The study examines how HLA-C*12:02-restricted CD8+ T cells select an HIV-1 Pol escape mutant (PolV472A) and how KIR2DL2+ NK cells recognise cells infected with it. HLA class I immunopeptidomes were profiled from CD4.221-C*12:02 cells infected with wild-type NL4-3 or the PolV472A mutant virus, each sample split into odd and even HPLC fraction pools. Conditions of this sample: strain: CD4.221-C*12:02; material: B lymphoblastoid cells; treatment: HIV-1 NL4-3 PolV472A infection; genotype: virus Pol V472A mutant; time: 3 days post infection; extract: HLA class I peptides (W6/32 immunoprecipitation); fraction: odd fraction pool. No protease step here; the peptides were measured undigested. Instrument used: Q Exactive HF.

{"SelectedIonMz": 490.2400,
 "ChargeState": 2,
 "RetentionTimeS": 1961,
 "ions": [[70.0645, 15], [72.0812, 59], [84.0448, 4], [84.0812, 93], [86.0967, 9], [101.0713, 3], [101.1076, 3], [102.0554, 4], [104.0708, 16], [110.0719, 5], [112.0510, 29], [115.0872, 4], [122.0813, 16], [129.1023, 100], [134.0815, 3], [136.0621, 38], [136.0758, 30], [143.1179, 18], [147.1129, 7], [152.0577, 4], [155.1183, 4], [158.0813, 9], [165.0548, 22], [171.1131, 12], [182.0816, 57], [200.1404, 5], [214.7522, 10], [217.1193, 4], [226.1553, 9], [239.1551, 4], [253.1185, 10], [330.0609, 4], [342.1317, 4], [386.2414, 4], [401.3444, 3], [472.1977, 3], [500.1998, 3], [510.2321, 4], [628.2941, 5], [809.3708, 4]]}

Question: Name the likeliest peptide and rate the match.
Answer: VAKSPDEAY
Confidence in the match: 98%

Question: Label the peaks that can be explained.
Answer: imm K-NH3 84.0812; imm V 72.0812; y1 182.0816; imm Y 136.0758; a2 143.1179; imm P 70.0645; b2 171.1131; y2 253.1185; imm E-H2O 84.0448; int PDE 342.1317; b4 386.2414; y7 809.3708; imm E 102.0554; imm K 101.1076

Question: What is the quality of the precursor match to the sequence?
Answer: The error is -0.4 ppm relative to the theoretical m/z of 490.2402.

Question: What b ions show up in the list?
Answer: b2 and b4.

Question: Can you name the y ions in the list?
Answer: y1, y2 and y7.

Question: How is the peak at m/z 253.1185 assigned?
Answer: m/z 253.1185 is assigned as y2, that is, the last 2 residues (AY), charge 1+.